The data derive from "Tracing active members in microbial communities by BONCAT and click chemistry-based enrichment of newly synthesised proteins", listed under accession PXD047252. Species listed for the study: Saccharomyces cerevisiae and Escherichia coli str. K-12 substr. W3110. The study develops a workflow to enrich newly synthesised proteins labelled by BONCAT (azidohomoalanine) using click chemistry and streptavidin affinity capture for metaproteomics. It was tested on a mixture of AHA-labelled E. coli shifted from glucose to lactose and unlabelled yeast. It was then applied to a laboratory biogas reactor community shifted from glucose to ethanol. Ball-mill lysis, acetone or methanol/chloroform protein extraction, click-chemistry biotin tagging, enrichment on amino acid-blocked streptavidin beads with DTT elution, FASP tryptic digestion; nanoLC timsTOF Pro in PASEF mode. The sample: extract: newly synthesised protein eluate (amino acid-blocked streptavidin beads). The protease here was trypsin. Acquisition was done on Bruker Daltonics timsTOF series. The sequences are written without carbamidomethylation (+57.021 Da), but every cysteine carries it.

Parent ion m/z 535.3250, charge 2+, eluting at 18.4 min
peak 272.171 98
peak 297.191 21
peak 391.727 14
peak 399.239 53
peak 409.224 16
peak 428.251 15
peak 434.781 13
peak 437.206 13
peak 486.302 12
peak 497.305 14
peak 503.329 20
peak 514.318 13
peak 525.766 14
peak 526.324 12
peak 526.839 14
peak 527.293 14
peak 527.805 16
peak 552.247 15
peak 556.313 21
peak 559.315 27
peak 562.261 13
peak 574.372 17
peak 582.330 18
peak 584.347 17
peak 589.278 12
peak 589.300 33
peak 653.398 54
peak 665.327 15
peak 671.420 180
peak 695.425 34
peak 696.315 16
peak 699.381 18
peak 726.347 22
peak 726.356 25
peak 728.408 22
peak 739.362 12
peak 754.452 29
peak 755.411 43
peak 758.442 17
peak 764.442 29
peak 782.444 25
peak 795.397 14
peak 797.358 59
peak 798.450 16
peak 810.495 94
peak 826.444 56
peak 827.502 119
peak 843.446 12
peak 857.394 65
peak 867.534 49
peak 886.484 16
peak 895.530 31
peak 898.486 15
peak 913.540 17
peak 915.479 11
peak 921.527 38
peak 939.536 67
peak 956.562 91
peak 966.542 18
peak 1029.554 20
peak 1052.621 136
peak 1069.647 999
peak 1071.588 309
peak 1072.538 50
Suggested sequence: IERPAKSIR (99%)
Elemental formula: C46H84N16O13 | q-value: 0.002 | Species: Escherichia coli | Measured neutral mass: 1068.635 Da | Specificity: one end was not made by the enzyme | Stretches of unproven order: E2-R3
Peak annotations: 297.191 [int PAK] | 391.727 [b7²⁺] | 399.239 [b3] | 486.302 [y4-NH3] | 497.305 [int PAKSI] | 503.329 [y4] | 526.324 [precursor-H2O²⁺] | 574.372 [y5] | 653.398 [y6-H2O] | 671.420 [y6] | 695.425 [b6] | 754.452 [a7] | 764.442 [b7-H2O] | 782.444 [b7] | 810.495 [y7-NH3] | 867.534 [a8] | 895.530 [b8] | 939.536 [y8-NH3] | 956.562 [y8] | 1069.647 [precursor]